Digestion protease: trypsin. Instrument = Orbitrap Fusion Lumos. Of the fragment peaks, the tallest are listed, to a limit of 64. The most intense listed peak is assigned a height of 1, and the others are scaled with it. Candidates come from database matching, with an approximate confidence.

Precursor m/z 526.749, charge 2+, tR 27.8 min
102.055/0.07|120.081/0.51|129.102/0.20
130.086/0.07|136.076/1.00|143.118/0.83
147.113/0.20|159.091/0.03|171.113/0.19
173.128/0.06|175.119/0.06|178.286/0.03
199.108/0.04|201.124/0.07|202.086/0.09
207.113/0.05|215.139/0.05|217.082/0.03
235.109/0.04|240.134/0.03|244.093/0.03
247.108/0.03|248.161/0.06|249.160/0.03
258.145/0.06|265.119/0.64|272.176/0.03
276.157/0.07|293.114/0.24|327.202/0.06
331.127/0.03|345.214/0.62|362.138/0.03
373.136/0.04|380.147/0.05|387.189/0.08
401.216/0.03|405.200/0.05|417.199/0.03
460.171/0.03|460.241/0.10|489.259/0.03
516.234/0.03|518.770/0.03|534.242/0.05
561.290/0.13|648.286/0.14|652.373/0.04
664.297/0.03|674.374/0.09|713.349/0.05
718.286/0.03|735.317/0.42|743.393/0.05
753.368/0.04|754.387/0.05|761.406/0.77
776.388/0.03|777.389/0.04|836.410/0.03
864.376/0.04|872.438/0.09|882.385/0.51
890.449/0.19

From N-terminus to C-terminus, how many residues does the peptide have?
Number of residues: 9.

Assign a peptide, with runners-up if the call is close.
  GIFSNEEEK (confidence 99%)

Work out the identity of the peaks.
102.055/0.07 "E immonium"|120.081/0.51 "F immonium"|129.102/0.20 "y1-H2O+"
130.086/0.07 "y1-NH3+"|136.076/1.00 "?"|143.118/0.83 "a2+"
147.113/0.20 "y1+"|159.091/0.03 "?"|171.113/0.19 "b2+"
173.128/0.06 "?"|175.119/0.06 "?"|178.286/0.03 "?"
199.108/0.04 "?"|201.124/0.07 "?"|202.086/0.09 "?"
207.113/0.05 "?"|215.139/0.05 "?"|217.082/0.03 "?"
235.109/0.04 "?"|240.134/0.03 "?"|244.093/0.03 "?"
247.108/0.03 "?"|248.161/0.06 "?"|249.160/0.03 "?"
258.145/0.06 "y2-H2O+"|265.119/0.64 "?"|272.176/0.03 "?"
276.157/0.07 "y2+"|293.114/0.24 "?"|327.202/0.06 "?"
331.127/0.03 "int. SNE"|345.214/0.62 "?"|362.138/0.03 "?"
373.136/0.04 "int. NEE"|380.147/0.05 "?"|387.189/0.08 "y3-H2O+"
401.216/0.03 "?"|405.200/0.05 "y3+"|417.199/0.03 "?"
460.171/0.03 "int. SNEE"|460.241/0.10 "?"|489.259/0.03 "?"
516.234/0.03 "y4-H2O+"|518.770/0.03 "?"|534.242/0.05 "y4+"
561.290/0.13 "?"|648.286/0.14 "?"|652.373/0.04 "?"
664.297/0.03 "?"|674.374/0.09 "?"|713.349/0.05 "?"
718.286/0.03 "y6-NH3+"|735.317/0.42 "y6+"|743.393/0.05 "?"
753.368/0.04 "?"|754.387/0.05 "?"|761.406/0.77 "?"
776.388/0.03 "?"|777.389/0.04 "?"|836.410/0.03 "?"
864.376/0.04 "y7-H2O+"|872.438/0.09 "?"|882.385/0.51 "y7+"
890.449/0.19 "?"

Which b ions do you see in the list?
b2.

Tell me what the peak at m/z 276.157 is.
m/z 276.157, ion y2+, the last 2 residues (EK), charge 1+.

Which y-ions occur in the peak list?
y1, y2, y3, y4, y6 and y7.

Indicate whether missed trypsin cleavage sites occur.
Missed cleavages: none.